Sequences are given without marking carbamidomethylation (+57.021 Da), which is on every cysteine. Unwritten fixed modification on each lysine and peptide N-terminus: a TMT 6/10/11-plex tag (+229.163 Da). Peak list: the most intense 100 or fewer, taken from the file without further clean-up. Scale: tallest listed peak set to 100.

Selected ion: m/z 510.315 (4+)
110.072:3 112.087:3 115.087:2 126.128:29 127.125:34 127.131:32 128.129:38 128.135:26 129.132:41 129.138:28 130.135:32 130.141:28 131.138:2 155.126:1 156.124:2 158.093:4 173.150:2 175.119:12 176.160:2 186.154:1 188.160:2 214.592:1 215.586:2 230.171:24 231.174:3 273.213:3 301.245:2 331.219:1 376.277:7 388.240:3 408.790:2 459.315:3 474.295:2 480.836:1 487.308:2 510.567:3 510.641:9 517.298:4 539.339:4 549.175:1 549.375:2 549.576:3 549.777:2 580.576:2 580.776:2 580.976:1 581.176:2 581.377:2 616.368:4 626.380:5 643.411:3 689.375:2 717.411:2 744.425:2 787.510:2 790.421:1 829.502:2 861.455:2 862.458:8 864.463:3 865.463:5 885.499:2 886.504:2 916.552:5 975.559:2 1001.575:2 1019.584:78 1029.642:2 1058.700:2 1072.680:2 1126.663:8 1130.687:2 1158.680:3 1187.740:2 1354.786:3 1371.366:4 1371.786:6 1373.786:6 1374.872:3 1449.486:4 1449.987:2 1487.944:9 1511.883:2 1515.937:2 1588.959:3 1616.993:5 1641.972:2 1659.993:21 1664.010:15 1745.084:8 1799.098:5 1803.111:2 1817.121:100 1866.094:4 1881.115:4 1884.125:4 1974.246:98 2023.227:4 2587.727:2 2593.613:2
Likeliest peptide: AKEELEKM(ox)K (confidence 90%)
Formula: C79[13C]16H164N16[15N]4O25S
Calculated mass: 2037.2315 Da
Matched intensity: 41%
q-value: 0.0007
Taxon: Homo sapiens
Neutral mass: 2037.231 Da
Order taken from the database: A1-E3
Ion assignments:
tag reporter: 129.132
tag reporter: 128.129
tag reporter: 127.125
tag reporter: 127.131
tag reporter: 130.135
tag reporter: 126.128
tag reporter: 129.138
tag reporter: 130.141
tag reporter: 128.135
cleaved tag: 230.171
a7: 1487.944
y1: 376.277
y6 2+: 626.380
b4: 916.552
b6: 1158.680
a1: 273.213
y2-CH4SO: 459.315
cleaved tag M+1: 231.174
b5: 1029.642
b3: 787.510
y6-CH4SO: 1187.740
b7: 1515.937
y5-CH4SO: 1058.700
a6: 1130.687
tag reporter: 131.138

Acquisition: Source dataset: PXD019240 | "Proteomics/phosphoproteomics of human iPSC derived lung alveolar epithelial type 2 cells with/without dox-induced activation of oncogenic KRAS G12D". The sample is from Homo sapiens. Experimental condition: strain: iPSC line with NKX2-1 GFP and SFTPC tdTomato reporters; material: iPSC-derived alveolar epithelial type 2 cells; genotype: doxycycline-inducible KRAS G12D in AAVS1; extract: whole proteome; tmt mix: doxycycline vs vehicle. Peptides were generated by digestion with trypsin. The mass spectrometer used for acquisition was Q Exactive HF-X. Multiply charged fragments may be listed at their singly charged m/z, since the data were charge-deconvoluted.